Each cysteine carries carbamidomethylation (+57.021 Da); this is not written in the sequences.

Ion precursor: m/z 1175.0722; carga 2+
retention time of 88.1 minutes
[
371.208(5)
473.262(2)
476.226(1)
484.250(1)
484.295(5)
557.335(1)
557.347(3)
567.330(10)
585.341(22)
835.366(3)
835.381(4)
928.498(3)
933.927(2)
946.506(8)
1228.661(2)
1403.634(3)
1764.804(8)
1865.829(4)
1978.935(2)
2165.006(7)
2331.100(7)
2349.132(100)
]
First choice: LAWLTPTYPDENLPFDEAEK (prob. 90%)
Formula: C109H157N23O35
Theoretical neutral mass: 2348.1212 Da
Precursor mass error: +3.7 ppm
Intensity explained: 91%
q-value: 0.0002
Identified fragments:
b3	371.208
b4	484.295
a5	557.347
b5-H2O	567.330
b5	585.341
y7	835.381
b8-H2O	928.498
b8	946.506
y12	1403.634
y15	1764.804
y16	1865.829
y17	1978.935
y18	2165.006
precursor	2349.132

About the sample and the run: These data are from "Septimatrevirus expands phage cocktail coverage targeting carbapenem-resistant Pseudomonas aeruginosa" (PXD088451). Protein cleavage by trypsin. Acquisition was done on timsTOF HT.